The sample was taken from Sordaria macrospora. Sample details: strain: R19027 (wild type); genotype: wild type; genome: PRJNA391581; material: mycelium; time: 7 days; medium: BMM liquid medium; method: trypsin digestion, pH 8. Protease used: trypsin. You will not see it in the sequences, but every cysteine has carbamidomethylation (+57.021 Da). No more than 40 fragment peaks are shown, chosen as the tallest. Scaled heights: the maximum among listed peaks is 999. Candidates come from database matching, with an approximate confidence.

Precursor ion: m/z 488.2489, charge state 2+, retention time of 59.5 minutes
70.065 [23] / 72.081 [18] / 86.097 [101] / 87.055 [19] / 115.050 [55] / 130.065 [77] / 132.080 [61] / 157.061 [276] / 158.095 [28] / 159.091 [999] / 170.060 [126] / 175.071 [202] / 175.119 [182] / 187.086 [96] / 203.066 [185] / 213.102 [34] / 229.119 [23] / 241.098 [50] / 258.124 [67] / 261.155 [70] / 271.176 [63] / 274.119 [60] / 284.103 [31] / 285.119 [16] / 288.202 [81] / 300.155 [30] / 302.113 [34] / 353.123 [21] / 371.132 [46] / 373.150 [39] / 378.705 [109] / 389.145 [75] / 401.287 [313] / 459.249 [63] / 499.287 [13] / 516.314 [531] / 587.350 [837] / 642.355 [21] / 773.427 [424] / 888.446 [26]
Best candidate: SDWADILR, 0.99
Modified residues: none | Formula: C43H66N12O14 | Calculated monoisotopic mass: 974.4821 Da | Mass error: +1.1 ppm | Explained intensity: 80% | Backbone bonds with an ion: 6 of 7 | Order not fixed by the main ion series: S1-D2
Explained peaks:
86.097,immonium L/I
158.095,y1-NH3
159.091,immonium W
175.071,a2
175.119,y1
203.066,b2
229.119,internal DI
258.124,internal WA
271.176,y2-NH3
274.119,internal DW-CO
288.202,y2
300.155,internal ADI
302.113,internal DW
371.132,b3-H2O
373.150,internal DWA
378.705,y6-NH3 2+
389.145,b3
401.287,y3
499.287,y4-NH3
516.314,y4
587.350,y5
773.427,y6